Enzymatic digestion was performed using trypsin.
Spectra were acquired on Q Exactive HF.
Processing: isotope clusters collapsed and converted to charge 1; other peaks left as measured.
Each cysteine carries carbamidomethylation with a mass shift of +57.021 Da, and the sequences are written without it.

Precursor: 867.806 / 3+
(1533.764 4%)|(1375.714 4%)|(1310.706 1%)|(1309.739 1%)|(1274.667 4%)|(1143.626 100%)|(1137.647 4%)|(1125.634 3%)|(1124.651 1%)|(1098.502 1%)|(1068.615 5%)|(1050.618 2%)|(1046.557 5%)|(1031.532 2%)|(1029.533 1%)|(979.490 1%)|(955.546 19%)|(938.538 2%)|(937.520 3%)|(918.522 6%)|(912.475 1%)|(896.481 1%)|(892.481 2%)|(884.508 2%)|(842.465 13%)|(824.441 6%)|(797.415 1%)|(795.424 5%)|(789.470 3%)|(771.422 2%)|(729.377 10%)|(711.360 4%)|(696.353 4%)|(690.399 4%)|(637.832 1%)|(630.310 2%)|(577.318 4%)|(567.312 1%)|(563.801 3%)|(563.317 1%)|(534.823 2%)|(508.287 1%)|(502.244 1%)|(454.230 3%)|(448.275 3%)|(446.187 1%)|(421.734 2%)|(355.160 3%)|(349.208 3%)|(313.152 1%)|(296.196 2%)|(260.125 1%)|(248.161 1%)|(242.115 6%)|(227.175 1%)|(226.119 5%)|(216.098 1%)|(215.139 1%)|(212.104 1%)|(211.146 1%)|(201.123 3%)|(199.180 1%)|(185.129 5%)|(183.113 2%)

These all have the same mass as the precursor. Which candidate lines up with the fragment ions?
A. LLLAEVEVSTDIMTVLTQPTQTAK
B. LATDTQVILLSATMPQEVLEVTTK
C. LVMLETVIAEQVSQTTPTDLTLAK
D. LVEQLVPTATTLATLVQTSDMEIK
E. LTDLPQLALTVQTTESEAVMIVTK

Choose B, LATDTQVILLSATMPQEVLEVTTK. Totals of matched b and y ions: 3 for A, 18 for B, 0 for C, 0 for D and 2 for E.

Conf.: firm
Explained peaks: 1143.626 -> y10+, 955.546 -> b9+, 842.465 -> b8+, 729.377 -> b7+, 918.522 -> y8+, 242.115 -> SAT-H2O internal, 824.441 -> b8-H2O+, 226.119 -> PQ internal, 185.129 -> b2+, 711.360 -> b7-H2O+, 1274.667 -> y11+, 1137.647 -> b11-H2O+, 1533.764 -> y14+, 1375.714 -> y12+, 690.399 -> y6+, 577.318 -> y5+, 696.353 -> PQEVLE internal, 454.230 -> PQEV internal, 201.123 -> LS internal, 349.208 -> y3+, 355.160 -> PQE internal, 448.275 -> y4+, 789.470 -> y7+, 563.801 -> y10-NH3++, 630.310 -> b6+, 1050.618 -> b10-H2O+, 183.113 -> LS-H2O internal, 567.312 -> PQEVL internal, 446.187 -> TDTQ internal, 1029.533 -> y9-NH3+, 563.317 -> y10-H2O++, 502.244 -> b5+, 1309.739 -> b13-H2O+, 260.125 -> SAT internal, 637.832 -> y11++, 199.180 -> IL-CO internal, 248.161 -> y2+, 227.175 -> IL internal, 1310.706 -> b13-NH3+